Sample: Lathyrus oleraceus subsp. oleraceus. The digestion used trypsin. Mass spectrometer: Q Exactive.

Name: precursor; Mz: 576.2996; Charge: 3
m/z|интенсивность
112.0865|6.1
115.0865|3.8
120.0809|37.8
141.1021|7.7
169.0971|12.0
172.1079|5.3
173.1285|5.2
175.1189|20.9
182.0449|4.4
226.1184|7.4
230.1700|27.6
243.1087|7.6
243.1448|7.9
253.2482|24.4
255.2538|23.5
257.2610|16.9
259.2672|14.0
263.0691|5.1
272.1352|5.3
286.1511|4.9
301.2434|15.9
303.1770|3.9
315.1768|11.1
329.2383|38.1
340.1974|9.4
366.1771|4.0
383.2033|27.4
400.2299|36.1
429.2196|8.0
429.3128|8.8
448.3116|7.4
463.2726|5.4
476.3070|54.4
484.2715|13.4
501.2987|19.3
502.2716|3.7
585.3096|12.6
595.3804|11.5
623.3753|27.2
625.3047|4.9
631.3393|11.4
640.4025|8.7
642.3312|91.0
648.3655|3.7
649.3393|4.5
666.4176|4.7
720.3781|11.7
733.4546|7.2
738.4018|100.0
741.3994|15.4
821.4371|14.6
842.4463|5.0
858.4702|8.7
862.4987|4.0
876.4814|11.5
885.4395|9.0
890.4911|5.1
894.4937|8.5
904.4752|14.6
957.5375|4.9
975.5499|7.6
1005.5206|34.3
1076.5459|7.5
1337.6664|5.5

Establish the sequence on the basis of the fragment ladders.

A precursor at m/z 576.2996 with charge 3+ means a neutral mass of 1725.877 Da.

y ladder, read from the C-terminal end, beginning with water plus a proton (19.018):
y1 175.1189: +156.1011 = R
y ion 303.1770: +128.0581 = perhaps Q, or A + G (order unknown)
y ion 400.2299: +97.0529 = P
y ion 585.3096: +185.0797 = perhaps A + N, or G + Q (order unknown)
y ion 642.3312: +57.0216 = G
y ion 741.3994: +99.0682 = V
y ion 842.4463: +101.0469 = T
Last y ion to whole peptide (MH+): 884.44 = unidentified residues

b ladder (N-terminus first), start = proton (1.007):
b1 329.2383: +328.2310 = V with the terminal +229.16
b2 476.3070: +147.0687 = F
b3 623.3753: +147.0683 = F
b4 738.4018: +115.0265 = D
b5 885.4395: +147.0377 = M(+15.99)

The steps fix (tmt)-VFFDM(ox)TVG{185.0797}P{128.0581}R, where a mass stands for residues that they leave open.

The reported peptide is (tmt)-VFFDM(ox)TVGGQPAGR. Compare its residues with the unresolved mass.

- GQ: calculated 185.080, observed 185.0797
- AG: calculated 128.059, observed 128.0581
The peptide's calculated mass is 1725.871 Da.

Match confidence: confident
Peak annotations: 175.1189 y1, 303.1770 y3, 400.2299 y4, 585.3096 y6, 642.3312 y7, 741.3994 y8, 842.4463 y9, 329.2383 b1, 476.3070 b2, 623.3753 b3, 738.4018 b4, 885.4395 b5, 286.1511 y3-NH3, 383.2033 y4-NH3, 625.3047 y7-NH3, 821.4371 b5-CH4SO, 301.2434 a1, 448.3116 a2, 595.3804 a3, 141.1021 int PA-CO, 169.0971 int PA, 226.1184 int QP, 243.1087 int GGQ, 263.0691 int DM(ox), 112.0865 imm. R-NH3, 120.0809 imm. F, 230.1700 whole tag
Probably mixed in: (tmt)-RDFLEDAFNVNR, 3+, precursor 575.64. Ions: 501.2987 b2, 502.2716 y4, 648.3655 b3, 649.3393 y5, 720.3781 y6, 890.4911 b5, 1005.5206 b6, 1337.6664 b9